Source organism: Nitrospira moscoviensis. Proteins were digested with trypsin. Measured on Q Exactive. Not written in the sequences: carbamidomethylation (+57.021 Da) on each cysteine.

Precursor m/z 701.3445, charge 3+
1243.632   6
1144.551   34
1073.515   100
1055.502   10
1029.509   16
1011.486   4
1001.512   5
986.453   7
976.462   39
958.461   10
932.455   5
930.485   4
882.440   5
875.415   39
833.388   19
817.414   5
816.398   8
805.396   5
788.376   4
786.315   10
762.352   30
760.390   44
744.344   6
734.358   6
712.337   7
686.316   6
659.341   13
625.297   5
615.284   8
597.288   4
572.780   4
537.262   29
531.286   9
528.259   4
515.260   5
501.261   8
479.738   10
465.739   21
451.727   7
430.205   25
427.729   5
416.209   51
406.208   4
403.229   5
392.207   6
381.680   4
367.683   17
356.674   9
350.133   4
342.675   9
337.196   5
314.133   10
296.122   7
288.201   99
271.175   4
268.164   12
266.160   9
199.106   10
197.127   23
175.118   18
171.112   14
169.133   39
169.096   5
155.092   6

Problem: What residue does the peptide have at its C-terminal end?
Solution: Arginine, written R.

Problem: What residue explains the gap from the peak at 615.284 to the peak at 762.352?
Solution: Observed 147.068, residue mass 147.068, matched to phenylalanine (F).

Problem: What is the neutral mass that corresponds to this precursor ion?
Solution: A neutral mass of 2101.012 Da follows from (m/z − 1.00728) × 3.

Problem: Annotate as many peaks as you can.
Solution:
1073.515,y9
288.201,y2
760.390,y6
169.133,internal PV-CO
875.415,y7
976.462,y8
1144.551,y10
762.352,b6
537.262,y9(2+)
430.205,b7(2+)
197.127,internal PV
175.118,y1
1029.509,b9
171.112,internal VA
659.341,y5
268.164,internal PVA
199.106,internal PT
1055.502,y9-H2O
314.133,internal PTD
479.738,b8(2+)
531.286,y4
266.160,b2
615.284,b5
296.122,internal PTD-H2O
734.358,a6
744.344,b6-H2O
169.096,internal AP
1001.512,a9
515.260,b9(2+)
403.229,y3
271.175,y2-NH3
350.133,internal EGY
528.259,y9-H2O(2+)
572.780,y10(2+)
381.680,b6(2+)

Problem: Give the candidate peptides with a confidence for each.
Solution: HKEGYFPVAPTDTQQDIR (99%)

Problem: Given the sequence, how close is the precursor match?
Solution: From the calculated m/z, 701.3482, an error of -5.3 ppm follows.

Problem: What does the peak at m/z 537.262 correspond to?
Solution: The m/z 537.262 peak is y9(2+), meaning the last 9 residues (PTDTQQDIR), charge 2+.